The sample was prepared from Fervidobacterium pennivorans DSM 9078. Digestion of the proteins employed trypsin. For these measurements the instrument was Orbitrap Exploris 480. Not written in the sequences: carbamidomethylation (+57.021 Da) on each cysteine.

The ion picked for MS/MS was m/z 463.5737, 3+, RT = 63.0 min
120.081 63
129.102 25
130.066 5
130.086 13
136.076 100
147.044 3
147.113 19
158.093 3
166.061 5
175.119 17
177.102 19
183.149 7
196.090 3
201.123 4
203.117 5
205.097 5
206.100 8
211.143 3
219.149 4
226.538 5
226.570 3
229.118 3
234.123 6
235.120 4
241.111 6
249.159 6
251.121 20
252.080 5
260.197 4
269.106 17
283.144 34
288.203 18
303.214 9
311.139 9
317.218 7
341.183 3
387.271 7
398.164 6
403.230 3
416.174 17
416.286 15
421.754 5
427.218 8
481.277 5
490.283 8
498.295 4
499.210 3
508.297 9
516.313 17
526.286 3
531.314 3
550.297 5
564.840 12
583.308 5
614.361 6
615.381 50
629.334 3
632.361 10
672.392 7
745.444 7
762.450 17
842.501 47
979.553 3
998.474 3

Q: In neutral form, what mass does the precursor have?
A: It is 1387.699 Da, since (m/z − 1.00728) × 3 gives that value.

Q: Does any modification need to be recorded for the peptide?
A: None.

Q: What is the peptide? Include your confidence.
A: MFMHPLTDVGIK
Confidence: 99%

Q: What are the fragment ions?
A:
mz,ion
120.081,imm. F
842.501,y8
129.102,y1-H2O
251.121,a2
147.113,y1
416.174,FMH internal
416.286,y4
130.086,y1-NH3
632.361,y6
490.283,y9^2+
427.218,PLTD internal
745.444,y7
317.218,y3
481.277,y9-H2O^2+
421.754,y8^2+
583.308,PLTDVG internal
260.197,y2
526.286,PLTDV internal
629.334,y11^2+
531.314,y5
979.553,y9
Probably co-isolated: YFVELVR (2+), giving y1 175.119, b2 311.139, y3 387.271, y4 516.313, y5 615.381, y6 762.450